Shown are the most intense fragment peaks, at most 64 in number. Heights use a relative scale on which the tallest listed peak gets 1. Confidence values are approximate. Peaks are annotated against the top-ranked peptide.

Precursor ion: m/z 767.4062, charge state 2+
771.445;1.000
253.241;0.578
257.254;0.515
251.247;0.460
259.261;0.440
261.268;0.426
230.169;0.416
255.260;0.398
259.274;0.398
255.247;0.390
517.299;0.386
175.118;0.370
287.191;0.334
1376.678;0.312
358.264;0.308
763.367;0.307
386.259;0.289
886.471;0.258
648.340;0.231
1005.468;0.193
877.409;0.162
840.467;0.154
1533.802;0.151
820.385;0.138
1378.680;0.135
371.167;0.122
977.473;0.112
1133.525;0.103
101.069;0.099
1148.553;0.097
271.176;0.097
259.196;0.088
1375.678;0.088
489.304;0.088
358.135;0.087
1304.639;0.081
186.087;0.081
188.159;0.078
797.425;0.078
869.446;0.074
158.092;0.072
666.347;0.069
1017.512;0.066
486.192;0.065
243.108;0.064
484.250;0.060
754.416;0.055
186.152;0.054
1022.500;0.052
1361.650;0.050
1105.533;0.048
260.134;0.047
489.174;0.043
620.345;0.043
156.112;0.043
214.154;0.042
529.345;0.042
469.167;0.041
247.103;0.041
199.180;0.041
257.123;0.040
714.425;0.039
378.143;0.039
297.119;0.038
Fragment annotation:
771.445  y7
230.169  tag ion
517.299  b3
175.118  y1
287.191  b1
358.264  a2
763.367  b5
386.259  b2
886.471  y8
648.340  b4
1005.468  b8
877.409  b7
1533.802  parent
820.385  b6
371.167  int(GGQQ)
977.473  a8
1133.525  b9
101.069  Q immonium
1148.553  y10
271.176  y2-NH3
259.196  a1
489.304  a3
358.135  int(N(+0.98)GGQ)
186.087  int(GQ)
869.446  y8-NH3
158.092  y1-NH3
1017.512  y9
243.108  int(GGQ)
754.416  y7-NH3
1105.533  a9
620.345  a4
529.345  y4
257.123  int(QQ)
714.425  y6
Peptide matches:
1. (+229.16)-GVMMN(+0.98)GGQQIIR (prob. 0.99)
Formula: C61[13C]4H113N18[15N]O19S2
Mass error: -1.8 ppm
Share of listed intensity explained: 54%
Bond coverage: 10 of 11
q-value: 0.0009
Neutral mass: 1532.798 Da

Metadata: Species of origin: Mytilus galloprovincialis. Conditions of this sample: material: oocytes; multiplexed conditions: seawater control, DMSO 1.5 M, ethylene glycol 1.5 M, each cryoprotectant with flash freezing or monitored slow freezing; fraction: 5. The peptides result from digestion with trypsin. What were the spectra measured on? LTQ Orbitrap Elite.